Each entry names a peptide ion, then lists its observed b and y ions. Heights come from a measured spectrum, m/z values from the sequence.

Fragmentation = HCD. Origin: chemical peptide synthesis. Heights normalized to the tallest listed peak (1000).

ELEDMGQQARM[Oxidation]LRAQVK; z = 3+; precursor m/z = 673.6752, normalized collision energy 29
BEGIN PEAKS
> 147.1128 = 70 y(1)
> 243.1339 = 240 b(2)
> 246.1812 = 10 y(2)
> 372.1765 = 40 b(3)
> 487.2035 = 50 b(4)
> 509.3029 = 10 y(8)++
> 544.8215 = 50 y(9)++
> 608.8508 = 50 y(10)++
> 672.8801 = 50 y(11)++
> 701.3908 = 720 y(12)++
> 766.9111 = 400 y(13)++
> 824.4245 = 640 y(14)++
> 887.4222 = 20 b(15)++
> 888.9458 = 1000 y(15)++
> 936.9564 = 60 b(16)++
> 945.4879 = 50 y(16)++
END PEAKS

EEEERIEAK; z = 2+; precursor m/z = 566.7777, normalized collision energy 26
BEGIN PEAKS
> 147.1128 = 650 y(1)
> 218.1499 = 1000 y(2)
> 259.0925 = 240 b(2)
> 347.1925 = 160 y(3)
> 373.2138 = 90 y(6)++
> 437.7351 = 240 y(7)++
> 460.2766 = 100 y(4)
> 502.2564 = 420 y(8)++
> 517.1777 = 30 b(4)
> 616.3777 = 150 y(5)
> 673.2787 = 30 b(5)
> 745.4203 = 170 y(6)
> 786.3629 = 100 b(6)
> 915.4054 = 870 b(7)
> 986.4425 = 660 b(8)
END PEAKS

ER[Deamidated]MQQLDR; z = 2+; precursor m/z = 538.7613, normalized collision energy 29
BEGIN PEAKS
> 175.1190 = 190 y(1)
> 287.1350 = 100 b(2)
> 290.1459 = 360 y(2)
> 330.1772 = 80 y(5)++
> 395.6974 = 210 y(6)++
> 403.2299 = 460 y(3)
> 418.1755 = 40 b(3)
> 531.2885 = 730 y(4)
> 659.3471 = 620 y(5)
> 790.3876 = 1000 y(6)
END PEAKS

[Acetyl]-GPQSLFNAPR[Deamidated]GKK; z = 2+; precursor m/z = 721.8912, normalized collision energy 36
BEGIN PEAKS
> 147.1128 = 1000 y(1)
> 197.0921 = 440 b(2)
> 325.1506 = 570 b(3)
> 332.2292 = 580 y(3)
> 412.1827 = 480 b(4)
> 586.3671 = 420 y(5)
> 657.4042 = 200 y(6)
> 771.4471 = 270 y(7)
> 918.5156 = 540 y(8)
> 1031.5996 = 170 y(9)
> 1118.6317 = 380 y(10)
END PEAKS